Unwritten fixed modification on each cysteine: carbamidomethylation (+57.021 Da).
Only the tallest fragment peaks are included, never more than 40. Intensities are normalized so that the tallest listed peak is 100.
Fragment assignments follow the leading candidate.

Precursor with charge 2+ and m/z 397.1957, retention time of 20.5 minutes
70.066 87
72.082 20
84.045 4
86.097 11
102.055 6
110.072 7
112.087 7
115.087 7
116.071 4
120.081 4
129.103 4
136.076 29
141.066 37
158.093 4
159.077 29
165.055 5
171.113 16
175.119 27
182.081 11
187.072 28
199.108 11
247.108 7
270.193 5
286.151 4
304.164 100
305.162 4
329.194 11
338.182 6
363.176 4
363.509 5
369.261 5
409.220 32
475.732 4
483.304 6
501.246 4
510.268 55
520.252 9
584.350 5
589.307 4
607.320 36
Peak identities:
m/z 70.07: imm(P)
m/z 112.09: imm(R-NH3)
m/z 120.08: imm(F)
m/z 158.09: y1-NH3+
m/z 159.08: a2+
m/z 171.11: PT-CO internal
m/z 175.12: y1+
m/z 187.07: b2+
m/z 199.11: PT internal
m/z 304.16: y5++
m/z 305.16: y2-NH3+
m/z 409.22: y3+
m/z 510.27: y4+
m/z 589.31: y5-H2O+
m/z 607.32: y5+
Best match: ADPTSFR
Probability correct: 99%
Could also be: none
Modified residues: none
Molecular formula: C34H52N10O12
Calculated monoisotopic mass: 792.3766 Da
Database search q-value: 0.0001
Precursor neutral mass: 792.377 Da
Order not shown by the fragments: A1-D2, S5-F6

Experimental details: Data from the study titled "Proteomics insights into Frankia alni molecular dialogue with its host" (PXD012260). The biological source of the sample is Frankia alni ACN14a. The sample: strain: ACN14a. The digesting enzyme was trypsin. These spectra were measured on Q Exactive.